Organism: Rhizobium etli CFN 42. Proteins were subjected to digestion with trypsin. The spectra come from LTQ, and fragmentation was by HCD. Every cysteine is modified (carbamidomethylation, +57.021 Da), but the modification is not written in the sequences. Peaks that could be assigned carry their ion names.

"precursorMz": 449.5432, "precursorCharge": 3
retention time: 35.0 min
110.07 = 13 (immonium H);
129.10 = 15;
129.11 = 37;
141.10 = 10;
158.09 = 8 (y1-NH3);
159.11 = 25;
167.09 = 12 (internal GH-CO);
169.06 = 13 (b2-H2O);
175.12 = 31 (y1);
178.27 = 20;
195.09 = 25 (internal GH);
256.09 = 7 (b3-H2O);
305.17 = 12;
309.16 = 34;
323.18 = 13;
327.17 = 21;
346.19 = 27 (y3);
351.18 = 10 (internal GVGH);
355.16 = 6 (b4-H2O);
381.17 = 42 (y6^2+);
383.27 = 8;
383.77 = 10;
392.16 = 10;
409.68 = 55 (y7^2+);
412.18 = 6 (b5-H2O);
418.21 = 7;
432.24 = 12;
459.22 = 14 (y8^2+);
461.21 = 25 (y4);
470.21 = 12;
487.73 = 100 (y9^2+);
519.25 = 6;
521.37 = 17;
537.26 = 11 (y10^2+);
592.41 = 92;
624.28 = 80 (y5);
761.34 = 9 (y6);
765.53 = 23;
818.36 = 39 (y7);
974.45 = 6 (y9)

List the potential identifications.
EGSVGVGHYDNGR
Certainty: 0.99

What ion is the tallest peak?
The identity of the m/z 487.73 peak is y9^2+: the last 9 residues (GVGHYDNGR), charge 2+.

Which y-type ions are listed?
y1, y3, y4, y5, y6, y7, y8, y9 and y10.

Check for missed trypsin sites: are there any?
Missed sites: 0.

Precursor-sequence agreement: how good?
The mass error is +5.0 ppm, as the calculated m/z is 449.5410.